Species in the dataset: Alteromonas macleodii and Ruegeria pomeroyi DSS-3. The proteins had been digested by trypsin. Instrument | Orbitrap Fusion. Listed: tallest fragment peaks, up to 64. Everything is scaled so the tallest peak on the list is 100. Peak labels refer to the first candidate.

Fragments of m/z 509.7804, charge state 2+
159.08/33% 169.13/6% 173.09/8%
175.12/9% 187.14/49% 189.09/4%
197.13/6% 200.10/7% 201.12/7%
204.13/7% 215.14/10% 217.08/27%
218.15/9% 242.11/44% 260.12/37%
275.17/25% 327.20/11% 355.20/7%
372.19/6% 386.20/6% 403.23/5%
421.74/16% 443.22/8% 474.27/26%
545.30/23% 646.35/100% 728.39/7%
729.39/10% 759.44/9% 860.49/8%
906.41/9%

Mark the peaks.
ion	m/z
y7	646.35
int TI-CO	187.14
b3-H2O	242.11
b3	260.12
b2	159.08
y5	474.27
y3	275.17
y9-H2O 2+	421.74
int TI	215.14
y8	759.44
y9	860.49
int AT	173.09
int AQ	200.10
y2	204.13
b4-H2O	355.20
int TAAQ	372.19
y4-NH3	386.20
int TI-H2O	197.13
y4	403.23

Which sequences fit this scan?
SATITAAQAGK
Confidence: near certain

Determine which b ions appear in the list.
b2 and b3.

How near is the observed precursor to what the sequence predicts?
That is an error of +0.8 ppm, since the calculated m/z is 509.7800.

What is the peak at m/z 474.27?
The ion y5 accounts for m/z 474.27: the last 5 residues (AQAGK), charge 1+.